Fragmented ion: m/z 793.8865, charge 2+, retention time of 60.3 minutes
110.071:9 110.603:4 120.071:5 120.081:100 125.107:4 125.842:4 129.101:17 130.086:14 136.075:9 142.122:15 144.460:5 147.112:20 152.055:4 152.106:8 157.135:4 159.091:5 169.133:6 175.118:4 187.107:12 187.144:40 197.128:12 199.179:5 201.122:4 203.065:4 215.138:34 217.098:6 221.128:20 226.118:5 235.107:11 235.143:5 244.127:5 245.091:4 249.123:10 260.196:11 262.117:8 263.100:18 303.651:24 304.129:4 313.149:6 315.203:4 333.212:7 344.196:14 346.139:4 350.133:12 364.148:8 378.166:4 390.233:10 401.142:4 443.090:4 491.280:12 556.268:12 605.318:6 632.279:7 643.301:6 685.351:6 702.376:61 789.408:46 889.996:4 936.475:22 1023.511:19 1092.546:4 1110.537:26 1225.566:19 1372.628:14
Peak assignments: imm. F (120.081), y1-H2O (129.101), y1-NH3 (130.086), y1 (147.112), a2 (187.144), b2-H2O (197.128), internal DS (203.065), b2 (215.138), internal SF-H2O (217.098), internal TF-CO (221.128), internal SF (235.107), internal GK[+58.0055] (244.127), internal TF (249.123), internal FD (263.100), internal PNT (313.149), y2-H2O (315.203), y2 (333.212), b3-H2O (344.196), internal TFD-H2O (346.139), internal FDS (350.133), internal TFD (364.148), y3 (390.233), y4 (491.280), internal PNTGK[+58.0055] (556.268), y5 (605.318), y6-NH3 (685.351), y6 (702.376), y7 (789.408), y8 (936.475), y9 (1023.511), y10 (1110.537), y11 (1225.566), y12 (1372.628)
Best candidate: LTFDSSFSPNTGK[+58.0055]K [75%] or anything else [25%]

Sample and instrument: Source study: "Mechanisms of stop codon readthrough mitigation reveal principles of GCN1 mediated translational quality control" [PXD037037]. Species listed for the study: Caenorhabditis elegans and Homo sapiens. The peptides come from proteins digested with trypsin. Instrument: Q Exactive HF; fragmentation: HCD.